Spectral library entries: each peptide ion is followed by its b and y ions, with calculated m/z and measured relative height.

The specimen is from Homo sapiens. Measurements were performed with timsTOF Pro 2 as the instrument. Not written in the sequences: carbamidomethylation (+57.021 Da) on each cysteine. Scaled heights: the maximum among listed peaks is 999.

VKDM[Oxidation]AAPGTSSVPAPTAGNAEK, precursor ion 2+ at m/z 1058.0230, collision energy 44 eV
343.198[999] b3
561.270[543] b5
632.307[436] b6
955.484[543] y10
1228.617[495] y13

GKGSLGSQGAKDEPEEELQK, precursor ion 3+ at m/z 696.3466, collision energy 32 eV
330.177[820] b4
517.298[550] y4
543.781[617] b12^2+
608.302[566] b13^2+
872.436[494] y7
906.934[999] b18^2+
951.458[734] y18^2+
1116.505[301] y9

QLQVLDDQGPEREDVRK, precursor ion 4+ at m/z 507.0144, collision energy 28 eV
370.208[149] b3
402.282[999] y3
469.277[426] b4
514.778[278] y8^2+
543.289[319] y9^2+
582.361[219] b5
664.831[336] y11^2+
697.388[186] b6
722.345[227] y12^2+
812.384[268] b14^2+
812.415[172] b7

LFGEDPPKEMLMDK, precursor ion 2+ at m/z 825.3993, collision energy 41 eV
261.160[612] b2
262.140[914] y2
393.180[999] y3
562.251[944] b5
637.305[848] y5
659.304[448] b6
766.347[818] y6
894.442[587] y7
991.495[739] y8
1088.548[502] y9
1203.575[321] y10

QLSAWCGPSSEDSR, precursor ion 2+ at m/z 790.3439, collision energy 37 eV
242.150[999] b2
262.151[964] y2
329.182[688] b3
377.178[598] y3
400.219[728] b4
506.221[472] y4
586.298[547] b5
593.253[758] y5
680.285[969] y6
746.329[552] b6
777.337[477] y7
803.350[50] b7
834.359[984] y8
994.389[552] y9
1074.467[673] b10
1180.469[537] y10
1251.506[457] y11
1318.537[286] b12
1338.538[587] y12

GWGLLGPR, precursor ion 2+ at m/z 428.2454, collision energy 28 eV
272.172[85] y2
301.130[262] b3
329.193[634] y3
414.214[619] b4
442.277[313] y4
555.361[586] y5
612.383[999] y6

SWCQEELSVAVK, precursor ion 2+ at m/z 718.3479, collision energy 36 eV
274.119[868] b2
317.218[873] y3
416.287[432] y4
434.149[761] b3
503.319[485] y5
562.208[437] b4
616.403[529] y6
691.250[301] b5
745.445[674] y7
820.293[320] b6
874.488[854] y8
1002.547[999] y9
1162.577[597] y10

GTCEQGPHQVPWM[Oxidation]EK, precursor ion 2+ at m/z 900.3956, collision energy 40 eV
423.191[633] y3
706.323[999] y5
805.391[706] y6
995.400[693] b9
1094.468[699] b10
1352.642[426] y11

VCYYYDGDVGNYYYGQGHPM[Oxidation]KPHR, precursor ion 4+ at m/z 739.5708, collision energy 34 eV
260.106[498] b2
409.231[325] y3
423.170[362] b3
552.280[410] y9^2+
580.791[999] y10^2+
586.233[226] b4
662.322[581] y11^2+
743.854[352] y12^2+
749.296[279] b5
781.414[216] y6
825.386[410] y13^2+
882.407[284] y14^2+
910.918[315] y15^2+
921.345[179] b7
960.452[179] y16^2+
1036.372[224] b8
1103.990[302] y19^2+
1135.440[523] b9
1192.462[194] b10
1306.505[96] b11
1323.637[128] y11

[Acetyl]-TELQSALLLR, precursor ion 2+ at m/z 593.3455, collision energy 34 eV
273.108[659] b2
585.408[305] y5
672.440[999] y6
800.499[638] y7
913.583[442] y8
1042.625[407] y9

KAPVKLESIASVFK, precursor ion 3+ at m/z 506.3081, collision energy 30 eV
294.181[230] y2
396.261[408] b4
480.282[379] y4
524.355[361] b5
551.319[47] y5
561.332[551] y10^2+
562.837[529] b11^2+
659.392[999] y12^2+
664.403[266] y6
685.906[485] b13^2+
694.911[525] y13^2+
751.435[259] y7
880.477[675] y8
993.562[463] y9
1037.635[419] b10
1121.656[259] y10

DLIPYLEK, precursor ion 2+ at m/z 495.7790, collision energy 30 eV
229.118[545] b2
276.155[533] y2
389.239[309] y3
552.303[366] y4
649.356[999] y5
762.440[905] y6

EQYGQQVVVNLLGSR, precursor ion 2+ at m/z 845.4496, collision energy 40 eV
258.108[999] b2
319.172[493] y3
421.172[534] b3
432.257[931] y4
478.193[411] b4
545.341[574] y5
659.383[732] y6
734.310[565] b6
758.452[633] y7
833.379[217] b7
857.520[511] y8
932.447[484] b8
956.589[967] y9
1031.516[448] b9
1084.647[208] y10
1269.727[212] y12
1432.791[443] y13